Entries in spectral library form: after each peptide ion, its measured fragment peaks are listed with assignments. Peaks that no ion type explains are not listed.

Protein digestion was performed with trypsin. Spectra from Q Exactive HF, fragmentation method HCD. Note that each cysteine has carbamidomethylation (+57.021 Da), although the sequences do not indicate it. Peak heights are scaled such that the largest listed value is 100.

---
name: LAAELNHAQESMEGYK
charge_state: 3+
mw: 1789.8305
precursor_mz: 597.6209
mz: [84.045, 84.081, 86.097, 101.071, 102.055, 104.053, 110.071, 129.102, 130.086, 136.075, 143.081, 147.112, 157.133, 185.128, 201.086, 217.080, 310.173, 367.195, 496.237, 590.254, 647.280, 703.814, 714.303, 759.832, 795.347, 803.860, 839.376, 971.400, 1042.443, 1179.495]
int: [6, 11, 100, 7, 6, 8, 16, 16, 9, 19, 7, 17, 44, 35, 8, 6, 6, 16, 5, 13, 12, 9, 7, 7, 7, 27, 22, 10, 19, 10]
annotation: ["Imm-E-18", "Imm-K-17", "Imm-L/I", "Imm-Q", "Imm-E", "Imm-M", "Imm-H", "y1-18", "y1-17", "Imm-Y", "internal-AA", "y1", "a2", "b2", "internal-AE", "internal-ES", "y2", "y3", "y4", "y10^2", "y11^2", "y12^2", "y6", "y13-17^2", "y14-17^2", "y14^2", "y15^2", "y8", "y9", "y10"]
Confidence: high

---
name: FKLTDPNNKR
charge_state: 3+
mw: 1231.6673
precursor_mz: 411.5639
mz: [86.097, 120.081, 175.118, 187.144, 215.138, 276.170, 303.211, 306.168, 314.678, 372.192, 389.252, 417.255, 422.716, 458.260, 479.257, 514.271, 531.298, 543.308, 605.324, 611.320, 628.351, 743.378, 844.423]
int: [27, 52, 18, 7, 6, 14, 4, 10, 100, 9, 6, 12, 10, 6, 20, 9, 20, 10, 13, 5, 44, 11, 9]
annotation: ["Imm-L/I", "Imm-F", "y1", "internal-LT-28", "internal-LT", "b2", "y2", "y5-17^2", "y5^2", "y6^2", "b3", "y3", "y7^2", "internal-KLTD", "y8^2", "y4-17", "y4", "y9^2", "b5", "y5-17", "y5", "y6", "y7"]
Confidence: high

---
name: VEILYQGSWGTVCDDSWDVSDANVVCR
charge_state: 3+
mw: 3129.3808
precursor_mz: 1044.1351
mz: [159.091, 175.119, 229.117, 335.149, 342.201, 391.090, 434.217, 533.277, 647.320, 718.362, 833.393, 920.418, 1019.493, 1058.513, 1134.516, 1320.579, 1797.702]
int: [12, 12, 23, 18, 23, 7, 32, 8, 17, 33, 37, 100, 35, 9, 60, 18, 12]
annotation: ["Imm-W", "y1", "b2", "y2", "b3", "internal-CDD", "y3", "y4", "y5", "y6", "y7", "y8", "y9", "b9-18", "y10", "y11", "y15"]
Confidence: high

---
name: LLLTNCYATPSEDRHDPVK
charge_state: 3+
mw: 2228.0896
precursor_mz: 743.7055
mz: [199.180, 215.138, 227.174, 340.258, 343.233, 590.290, 640.809, 676.328, 757.861, 837.873, 894.899, 936.910, 945.430, 1001.976, 1002.469, 1179.571, 1280.604]
int: [100, 15, 81, 14, 68, 25, 16, 14, 31, 36, 29, 16, 72, 57, 77, 56, 14]
annotation: ["a2", "internal-LT", "b2", "b3", "y3", "y10^2", "y11^2", "y12^2", "y13^2", "y14^2", "y15^2", "y16-17^2", "y16^2", "y17^2", "y17^2 M+1", "y10", "y11"]
Confidence: high